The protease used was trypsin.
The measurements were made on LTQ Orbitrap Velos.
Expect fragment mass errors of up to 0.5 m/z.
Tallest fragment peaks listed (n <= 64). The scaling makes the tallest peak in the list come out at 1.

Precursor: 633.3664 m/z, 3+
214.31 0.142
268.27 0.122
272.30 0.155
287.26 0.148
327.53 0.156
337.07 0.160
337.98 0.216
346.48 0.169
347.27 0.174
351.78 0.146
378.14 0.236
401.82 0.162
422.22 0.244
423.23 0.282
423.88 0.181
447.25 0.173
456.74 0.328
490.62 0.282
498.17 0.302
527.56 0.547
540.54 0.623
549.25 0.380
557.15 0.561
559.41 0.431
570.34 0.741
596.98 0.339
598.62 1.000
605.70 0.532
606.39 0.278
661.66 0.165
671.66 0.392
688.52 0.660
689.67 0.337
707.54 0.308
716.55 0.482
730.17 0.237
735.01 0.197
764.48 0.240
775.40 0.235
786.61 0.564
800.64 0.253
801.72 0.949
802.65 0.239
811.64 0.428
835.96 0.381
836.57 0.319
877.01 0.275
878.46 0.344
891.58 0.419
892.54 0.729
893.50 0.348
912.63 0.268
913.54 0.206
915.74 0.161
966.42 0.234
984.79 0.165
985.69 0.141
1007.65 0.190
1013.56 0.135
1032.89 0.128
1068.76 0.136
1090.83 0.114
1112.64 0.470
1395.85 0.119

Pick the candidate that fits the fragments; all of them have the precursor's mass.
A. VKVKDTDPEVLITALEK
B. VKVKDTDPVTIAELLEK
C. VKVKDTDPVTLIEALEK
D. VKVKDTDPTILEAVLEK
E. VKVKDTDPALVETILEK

Option D. b and y ions with a match: 9 for A, 10 for B, 10 for C, 14 for D and 8 for E.

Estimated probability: 99%
Peak annotations: 327.53 b3 or b6-H2O 2+, 540.54 b10-H2O 2+, 549.25 b10 2+, 557.15 y10 2+, 559.41 y5, 570.34 b5, 596.98 b11-H2O 2+, 661.66 b12-H2O 2+, 671.66 b6, 688.52 y6, 689.67 y6 M+1, 786.61 b7 or y14 2+, 801.72 y7, 802.65 y7 M+1, 835.96 y15 2+, 984.79 b9, 1112.64 y10